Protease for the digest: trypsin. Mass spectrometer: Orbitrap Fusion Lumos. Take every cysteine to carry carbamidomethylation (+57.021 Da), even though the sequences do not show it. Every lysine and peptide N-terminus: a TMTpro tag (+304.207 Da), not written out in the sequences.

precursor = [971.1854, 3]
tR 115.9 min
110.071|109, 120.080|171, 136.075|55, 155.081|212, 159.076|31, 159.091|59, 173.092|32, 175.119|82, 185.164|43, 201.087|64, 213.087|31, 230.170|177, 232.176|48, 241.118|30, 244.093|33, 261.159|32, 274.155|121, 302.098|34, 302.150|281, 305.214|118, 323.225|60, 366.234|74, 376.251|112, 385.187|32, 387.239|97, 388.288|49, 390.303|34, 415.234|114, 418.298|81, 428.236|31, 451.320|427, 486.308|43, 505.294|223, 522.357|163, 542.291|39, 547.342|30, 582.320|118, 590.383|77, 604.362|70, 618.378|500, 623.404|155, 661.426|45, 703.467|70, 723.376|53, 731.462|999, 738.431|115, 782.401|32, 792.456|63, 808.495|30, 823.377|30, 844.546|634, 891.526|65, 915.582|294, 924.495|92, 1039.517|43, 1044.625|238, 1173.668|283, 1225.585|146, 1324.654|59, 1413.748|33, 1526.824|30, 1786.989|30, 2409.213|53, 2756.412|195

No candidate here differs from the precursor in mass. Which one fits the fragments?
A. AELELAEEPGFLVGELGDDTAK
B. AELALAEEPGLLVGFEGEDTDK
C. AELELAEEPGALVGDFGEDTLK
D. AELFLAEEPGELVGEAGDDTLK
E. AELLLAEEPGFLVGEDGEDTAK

AELLLAEEPGFLVGEDGEDTAK (E). Looking at matched b and y ions, we get 7 for A, 4 for B, 4 for C, 4 for D and 16 for E.

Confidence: almost certain
Fragment annotation: Imm-F (120.080); internal PG (155.081); internal TA (173.092); internal AE (201.087); internal FL (261.159); internal GED (302.098); internal PGF (302.150); cleaved tag (305.214); b1 (376.251); internal PGFL (415.234); y1 (451.320); b2 (505.294); y2 (522.357); a3 (590.383); b3 (618.378); y3 (623.404); a4 (703.467); b4 (731.462); y4 (738.431); b5 (844.546); b6 (915.582); y6 (924.495); y7 (1039.517); b7 (1044.625); b8 (1173.668); y9 (1225.585); y10 (1324.654)